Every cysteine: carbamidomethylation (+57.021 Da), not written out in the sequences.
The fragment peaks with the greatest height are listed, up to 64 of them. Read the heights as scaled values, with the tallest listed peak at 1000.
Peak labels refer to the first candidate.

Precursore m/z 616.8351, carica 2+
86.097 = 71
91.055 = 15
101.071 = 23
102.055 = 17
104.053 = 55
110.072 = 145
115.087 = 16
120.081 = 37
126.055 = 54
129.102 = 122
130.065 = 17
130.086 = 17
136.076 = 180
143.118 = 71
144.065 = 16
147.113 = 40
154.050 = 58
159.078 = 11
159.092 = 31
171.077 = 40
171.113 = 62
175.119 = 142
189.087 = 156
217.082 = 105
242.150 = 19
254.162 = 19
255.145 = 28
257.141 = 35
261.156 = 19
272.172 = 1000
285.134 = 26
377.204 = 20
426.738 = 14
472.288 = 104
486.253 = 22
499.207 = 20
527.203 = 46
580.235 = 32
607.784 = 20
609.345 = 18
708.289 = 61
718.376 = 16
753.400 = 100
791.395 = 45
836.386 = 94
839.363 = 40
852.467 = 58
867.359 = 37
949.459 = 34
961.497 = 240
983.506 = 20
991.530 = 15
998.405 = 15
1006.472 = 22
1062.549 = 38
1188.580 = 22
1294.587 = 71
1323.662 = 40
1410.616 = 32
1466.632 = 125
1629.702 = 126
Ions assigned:
- 175.119: y1 +R
- 272.172: y2 +P
- 1062.549: y9
- 171.113: b2 +AV
- 242.150: b3 +A
- 718.376: b7
- 961.497: b9 +KD
- 254.162: y2-H2O
- 255.145: y2-NH3
- 143.118: a2
- 486.253: internal LEKD
- 86.097: imm(L/I)
- 102.055: imm(E)
- 120.081: imm(F)
Top candidate: AVASFLEKDPR
Reliability: confident, 99%
Modifications: none
Mass error: -0.4 ppm
Matched intensity: 42%
Bonds covered: 5 of 10
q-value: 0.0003
Protein's organism: Nematostella vectensis

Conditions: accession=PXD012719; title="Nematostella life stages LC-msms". Origin (species): Nematostella vectensis. Proteolytic enzyme: trypsin. Source instrument: Q Exactive. The peak lists were processed by MaxQuant, which moves fragments of known charge to their 1+ m/z.